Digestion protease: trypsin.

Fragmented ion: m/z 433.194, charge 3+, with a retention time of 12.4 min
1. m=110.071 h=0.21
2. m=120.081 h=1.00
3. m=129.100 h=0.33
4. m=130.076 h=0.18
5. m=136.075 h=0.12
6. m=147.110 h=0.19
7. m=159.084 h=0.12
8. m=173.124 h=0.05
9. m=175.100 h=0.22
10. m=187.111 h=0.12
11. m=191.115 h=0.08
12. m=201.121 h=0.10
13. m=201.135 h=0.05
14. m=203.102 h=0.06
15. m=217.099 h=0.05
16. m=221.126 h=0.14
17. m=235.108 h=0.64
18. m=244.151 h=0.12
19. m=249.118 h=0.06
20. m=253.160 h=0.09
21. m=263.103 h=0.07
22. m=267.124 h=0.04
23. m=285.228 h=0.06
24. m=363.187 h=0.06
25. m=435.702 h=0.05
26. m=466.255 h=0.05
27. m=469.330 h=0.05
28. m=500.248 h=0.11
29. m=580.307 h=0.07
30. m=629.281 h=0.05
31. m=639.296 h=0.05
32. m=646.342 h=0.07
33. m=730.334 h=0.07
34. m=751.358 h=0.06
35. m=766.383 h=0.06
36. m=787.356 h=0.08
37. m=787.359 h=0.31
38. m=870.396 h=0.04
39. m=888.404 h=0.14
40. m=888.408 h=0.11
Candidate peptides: {"DFFTGTEHSEK": "confident"}
Elemental formula: C57H80N14O21; Share of listed intensity explained: 53%; Backbone bonds with an ion: 8 of 10; Precursor neutral mass: 1296.560 Da; Order taken from the database: D1-F2, S9-E10
Ion assignments: imm H at 110.071 | imm F at 120.081 | y1 at 147.110 | a2 at 235.108 | b2 at 263.103 | y3 at 363.187 | y8-H2O++ at 435.702 | y4 at 500.248 | y5 at 629.281 | y6 at 730.334 | y7 at 787.359 | y8-H2O at 870.396 | y8 at 888.404